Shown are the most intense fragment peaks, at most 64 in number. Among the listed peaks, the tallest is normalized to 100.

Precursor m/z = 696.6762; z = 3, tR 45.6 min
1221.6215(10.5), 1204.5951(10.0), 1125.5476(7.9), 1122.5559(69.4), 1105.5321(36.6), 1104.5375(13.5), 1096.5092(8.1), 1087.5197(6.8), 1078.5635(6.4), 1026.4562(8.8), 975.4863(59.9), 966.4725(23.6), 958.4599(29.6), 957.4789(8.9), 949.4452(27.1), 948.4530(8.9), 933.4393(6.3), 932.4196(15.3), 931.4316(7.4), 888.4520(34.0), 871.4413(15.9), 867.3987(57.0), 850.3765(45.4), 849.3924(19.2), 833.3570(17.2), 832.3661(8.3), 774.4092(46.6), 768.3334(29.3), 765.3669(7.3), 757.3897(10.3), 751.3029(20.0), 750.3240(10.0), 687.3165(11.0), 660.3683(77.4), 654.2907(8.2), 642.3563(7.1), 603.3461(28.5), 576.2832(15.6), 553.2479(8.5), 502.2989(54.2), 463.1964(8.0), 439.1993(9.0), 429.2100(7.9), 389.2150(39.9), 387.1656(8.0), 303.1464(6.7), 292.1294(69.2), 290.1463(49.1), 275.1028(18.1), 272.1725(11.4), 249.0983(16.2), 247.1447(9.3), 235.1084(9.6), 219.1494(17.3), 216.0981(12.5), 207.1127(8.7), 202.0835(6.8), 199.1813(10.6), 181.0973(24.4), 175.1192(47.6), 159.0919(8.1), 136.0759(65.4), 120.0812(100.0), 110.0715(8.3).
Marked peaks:
175.1192  y1 +R
290.1463  y2 +D
389.2150  y3 +V
502.2989  y4 +L
603.3461  y5 +T
660.3683  y6 +G
774.4092  y7 +N
888.4520  y8 +N
975.4863  y9 +S
1122.5559  y10 +F
1221.6215  y11 +V
292.1294  b2 +YQ
439.1993  b3 +F
654.2907  b5 +NT
768.3334  b6 +N
867.3987  b7 +V
966.4725  b8 +V
642.3563  y6-H2O
757.3897  y7-NH3
957.4789  y9-H2O
958.4599  y9-NH3
1104.5375  y10-H2O
1105.5321  y10-NH3
1204.5951  y11-NH3
275.1028  b2-NH3
750.3240  b6-H2O
751.3029  b6-NH3
849.3924  b7-H2O
850.3765  b7-NH3
948.4530  b8-H2O
949.4452  b8-NH3
1096.5092  b9-NH3
202.0835  int SN
207.1127  int FS-CO
216.0981  int NT
219.1494  int VF-CO
235.1084  int FS
247.1447  int VF
387.1656  int NNGT
429.2100  int NTNV
463.1964  int FSNN
120.0812  immonium F
136.0759  immonium Y
Peptide: YQFNTNVVFSNNGTLVDR
Estimated probability: 99%
Elemental formula: C92H138N26O30
Calculated monoisotopic mass: 2087.0072 Da
Precursor mass error: -0.2 ppm
Source protein: Biotinidase (BTD, P43251)
Protein positions: 192-209

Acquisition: Origin (species): Homo sapiens. Enzyme: trypsin. Fragmentation by HCD.